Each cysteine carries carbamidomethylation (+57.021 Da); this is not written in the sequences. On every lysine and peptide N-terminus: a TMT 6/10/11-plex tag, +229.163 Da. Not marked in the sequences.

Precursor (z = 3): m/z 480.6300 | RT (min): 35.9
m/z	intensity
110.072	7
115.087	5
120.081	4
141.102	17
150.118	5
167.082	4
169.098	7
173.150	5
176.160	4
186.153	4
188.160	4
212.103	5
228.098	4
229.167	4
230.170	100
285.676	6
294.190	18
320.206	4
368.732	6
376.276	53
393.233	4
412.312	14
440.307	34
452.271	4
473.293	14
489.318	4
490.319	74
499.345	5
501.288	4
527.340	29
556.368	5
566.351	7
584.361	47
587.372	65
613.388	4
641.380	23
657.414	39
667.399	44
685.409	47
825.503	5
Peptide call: PLSGTPAPNK
Estimated confidence: 0.90
Intensity explained: 88%; Bond coverage: 7 of 9; Protein's organism: Mus musculus; Precursor neutral mass: 1438.868 Da
Ion assignments: 230.170: intact tag, 490.319: y2, 587.372: y3, 376.276: y1, 685.409: b5, 584.361: b4, 667.399: b5-H2O, 657.414: a5, 440.307: b2, 527.340: b3, 641.380: y4-NH3, 294.190: y3^2+, 141.102: PA-CO internal, 473.293: y2-NH3, 412.312: a2, 169.098: PA internal, 566.351: b4-H2O, 285.676: y3-NH3^2+, 499.345: a3, 212.103: PN internal, 556.368: a4

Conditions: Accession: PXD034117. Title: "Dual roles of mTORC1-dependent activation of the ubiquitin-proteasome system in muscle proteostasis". Taxon: Mus musculus. The sample: material: skeletal muscle. Proteins were subjected to digestion with trypsin. Mass spectrometer used: Q Exactive HF.